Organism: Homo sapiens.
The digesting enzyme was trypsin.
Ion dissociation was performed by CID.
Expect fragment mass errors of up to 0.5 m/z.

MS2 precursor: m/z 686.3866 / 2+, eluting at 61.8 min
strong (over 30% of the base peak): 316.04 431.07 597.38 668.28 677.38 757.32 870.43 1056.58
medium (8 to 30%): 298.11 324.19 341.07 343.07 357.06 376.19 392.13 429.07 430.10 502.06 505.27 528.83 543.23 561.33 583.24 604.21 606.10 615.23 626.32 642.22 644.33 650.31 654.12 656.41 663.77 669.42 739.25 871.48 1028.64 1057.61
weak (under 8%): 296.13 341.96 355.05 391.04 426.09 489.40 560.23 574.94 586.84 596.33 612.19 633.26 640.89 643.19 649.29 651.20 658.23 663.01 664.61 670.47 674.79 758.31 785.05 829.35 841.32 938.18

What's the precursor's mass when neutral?
The calculation (m/z − 1.00728) × 2 returns 1370.759 Da.

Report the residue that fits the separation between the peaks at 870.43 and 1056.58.
gap=186.15; residue=tryptophan (W); residue mass=186.08

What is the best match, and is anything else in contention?
[+229.1629]-SLLTLLWHC[+57.0215] 0.99

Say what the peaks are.
316.04 y2, 430.10 b2, 502.06 y3, 543.23 b3, 597.38 b8 2+, 615.23 y4, 626.32 b4-H2O, 644.33 b4, 677.38 parent-H2O 2+, 757.32 b5, 758.31 b5 isotope, 829.35 y6, 870.43 b6, 871.48 b6 isotope, 1056.58 b7, 1057.61 b7 isotope